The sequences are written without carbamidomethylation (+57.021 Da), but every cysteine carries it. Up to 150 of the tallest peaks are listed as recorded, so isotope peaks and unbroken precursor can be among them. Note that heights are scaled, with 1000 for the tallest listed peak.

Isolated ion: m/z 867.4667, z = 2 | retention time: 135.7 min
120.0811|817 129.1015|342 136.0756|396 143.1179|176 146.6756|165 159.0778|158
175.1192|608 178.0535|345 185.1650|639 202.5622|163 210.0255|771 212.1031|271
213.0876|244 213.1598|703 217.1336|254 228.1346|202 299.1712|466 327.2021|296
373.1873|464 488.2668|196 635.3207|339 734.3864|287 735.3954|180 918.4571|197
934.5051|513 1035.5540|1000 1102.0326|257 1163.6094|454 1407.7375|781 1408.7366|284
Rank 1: VLNPFQTSLVMDTLR (confidence 99%)
PTMs: none
Elemental formula: C77H128N20O23S
Calculated monoisotopic mass: 1732.9182 Da
Mass error: +0.4 ppm
Cleavages seen: 8 of 14
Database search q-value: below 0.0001
Protein: RNA-editing substrate-binding complex 8 protein HEAT repeats domain-containing protein (LtaPh_3649100, A0A640KVI0)
Protein's organism: Leishmania tarentolae
Measured neutral mass: 1732.919 Da
Residues whose order the peaks leave open: V1-L2, P4-F5, S8-L9, M11-L14
Ion assignments: 120.0811 = F immonium, 175.1192 = y1, 185.1650 = a2, 212.1031 = internal NP, 213.1598 = b2, 228.1346 = internal LN, 327.2021 = b3, 373.1873 = internal PFQ, 635.3207 = y5, 734.3864 = y6, 735.3954 = y6 M+1, 934.5051 = y8, 1035.5540 = y9, 1163.6094 = y10, 1407.7375 = y12, 1408.7366 = y12 M+1

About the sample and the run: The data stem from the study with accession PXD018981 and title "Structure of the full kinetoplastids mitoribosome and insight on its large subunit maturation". Species in the dataset: Leishmania tarentolae and Trypanosoma cruzi cruzi. Proteins were proteolysed with trypsin. Fragmentation by HCD; spectra measured on Q Exactive.